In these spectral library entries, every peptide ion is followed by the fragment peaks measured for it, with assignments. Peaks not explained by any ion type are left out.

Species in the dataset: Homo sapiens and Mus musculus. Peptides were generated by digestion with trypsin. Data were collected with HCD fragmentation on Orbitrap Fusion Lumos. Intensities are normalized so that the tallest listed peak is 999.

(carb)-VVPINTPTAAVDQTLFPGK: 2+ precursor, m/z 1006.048
143.081	79	b1
147.113	59	y1
183.149	329	internal-PI-CO
204.134	66	y2
211.144	223	internal-PI
216.098	82	internal-NT
242.150	93	b2
301.187	999	y3
325.187	373	internal-PIN
339.203	82	b3
426.235	460	internal-PINT
448.256	292	y4
667.377	75	b6
790.446	80	y7
876.467	66	y17-H2O 2+
885.473	152	y17 2+
885.976	270	y17 2+ M+1
905.470	101	y8
1075.580	106	y10
1146.607	60	y11
1344.714	732	y13
1345.717	749	y13 M+1
1445.761	161	y14
1559.805	138	y15
1560.807	215	y15 M+1
1769.940	50	y17
Confidence in the match: 85%

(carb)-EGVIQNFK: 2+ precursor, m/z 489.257
145.061	167	a1
147.113	61	y1
173.056	332	b1
230.077	319	b2
242.150	78	internal-IQ
243.109	35	internal-QN
294.181	89	y2
301.151	174	a3
325.187	72	y5 2+
329.146	136	b3
356.193	78	internal-IQN
391.198	58	y3-NH3
408.224	265	y3
503.262	33	internal-IQNF
518.272	126	y4-H2O
519.257	235	y4-NH3
536.283	349	y4
632.340	41	y5-NH3
649.367	999	y5
748.434	78	y6
788.428	35	y7-NH3
805.455	649	y7
Confidence in the match: 90%

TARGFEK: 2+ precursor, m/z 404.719
145.097	95	a2
147.113	565	y1
173.092	49	b2
258.145	122	y2-H2O
329.193	76	b3
386.214	70	b4
395.714	57	precursor-H2O 2+
480.245	45	y4
505.289	325	a5
533.283	461	b5
619.318	59	y5-NH3
634.331	611	a6
636.345	86	y5
662.326	999	b6
690.356	53	y6-NH3
707.382	69	y6
Confidence in the match: 99%